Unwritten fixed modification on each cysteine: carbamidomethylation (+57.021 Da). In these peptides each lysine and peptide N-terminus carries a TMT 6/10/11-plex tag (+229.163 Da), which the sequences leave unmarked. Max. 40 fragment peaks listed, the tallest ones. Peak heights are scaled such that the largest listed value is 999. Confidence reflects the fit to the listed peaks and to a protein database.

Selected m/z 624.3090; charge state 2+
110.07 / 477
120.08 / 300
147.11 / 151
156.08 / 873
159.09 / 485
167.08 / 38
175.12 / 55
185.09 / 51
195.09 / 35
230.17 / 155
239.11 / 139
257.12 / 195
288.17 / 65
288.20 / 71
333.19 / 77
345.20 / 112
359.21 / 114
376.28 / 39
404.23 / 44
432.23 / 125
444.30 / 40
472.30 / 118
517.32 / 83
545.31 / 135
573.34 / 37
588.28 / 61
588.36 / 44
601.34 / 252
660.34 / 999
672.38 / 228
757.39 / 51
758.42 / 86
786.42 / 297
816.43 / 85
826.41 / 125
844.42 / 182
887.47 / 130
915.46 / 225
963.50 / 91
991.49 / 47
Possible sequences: {"DSLDPSFTH": "99%"}
Modified residues: only the fixed ones
Chemical formula: C52[13C]4H83N12[15N]O19
Matched intensity: 63%
Stretches of unproven order: none
Fragment matches: immonium H = 110.07, immonium F = 120.08, y1 = 156.08, PS-H2O internal = 167.08, PS internal = 185.09, whole tag = 230.17, y2-H2O = 239.11, y2 = 257.12, b1 = 345.20, a2 = 404.23, b2 = 432.23, a3 = 517.32, b3 = 545.31, y5 = 588.28, b4 = 660.34, b5 = 757.39, a6 = 816.43, b6-H2O = 826.41, b6 = 844.42, a7 = 963.50, b7 = 991.49

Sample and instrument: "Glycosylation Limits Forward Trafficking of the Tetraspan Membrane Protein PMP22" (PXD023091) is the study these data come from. Organism of origin: Homo sapiens. Recorded for this sample: strain: HEK293; material: cell lysate; treatment: anti-myc co-immunoprecipitation (PMP22 bait); extract: anti-myc immunoprecipitate; method: TMT 6-plex, MudPIT LC-MS/MS. Enzyme: trypsin. Method used for fragmentation: HCD.